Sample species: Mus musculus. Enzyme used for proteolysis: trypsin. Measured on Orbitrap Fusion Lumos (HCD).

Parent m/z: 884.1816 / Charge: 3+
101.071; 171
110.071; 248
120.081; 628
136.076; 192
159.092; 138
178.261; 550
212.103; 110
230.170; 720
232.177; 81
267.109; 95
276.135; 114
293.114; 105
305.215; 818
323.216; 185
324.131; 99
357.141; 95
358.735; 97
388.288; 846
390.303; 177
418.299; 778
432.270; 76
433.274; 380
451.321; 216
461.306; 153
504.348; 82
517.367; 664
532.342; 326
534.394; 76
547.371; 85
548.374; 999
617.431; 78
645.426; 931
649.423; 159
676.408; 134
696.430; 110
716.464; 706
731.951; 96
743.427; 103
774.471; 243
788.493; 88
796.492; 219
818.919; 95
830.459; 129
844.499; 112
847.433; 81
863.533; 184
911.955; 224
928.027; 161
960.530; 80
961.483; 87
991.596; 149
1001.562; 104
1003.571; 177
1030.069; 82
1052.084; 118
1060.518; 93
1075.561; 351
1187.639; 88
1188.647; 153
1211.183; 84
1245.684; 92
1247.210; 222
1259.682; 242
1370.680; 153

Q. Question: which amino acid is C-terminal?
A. That is lysine (K).

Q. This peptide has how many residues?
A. A total of 15 residues.

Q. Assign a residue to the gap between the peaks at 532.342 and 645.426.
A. Delta = 113.084; match: leucine or isoleucine (L/I) (residue mass 113.084).

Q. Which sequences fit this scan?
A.
* (tmtpro)-QVLEGEDIAYK(tmtpro)FTPK(tmtpro) - 99%

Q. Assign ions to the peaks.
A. 101.071 (Q immonium) | 120.081 (F immonium) | 136.076 (Y immonium) | 305.215 (tag ion) | 433.274 (b1) | 451.321 (y1) | 504.348 (a2) | 532.342 (b2) | 548.374 (y2) | 617.431 (a3) | 645.426 (b3) | 649.423 (y3) | 696.430 (y6^2) | 731.951 (y7^2) | 774.471 (b4) | 788.493 (y8^2) | 796.492 (y4) | 928.027 (b11^2) | 960.530 (b6) | 1001.562 (b12^2) | 1052.084 (b13^2) | 1075.561 (b7) | 1188.647 (b8) | 1259.682 (b9)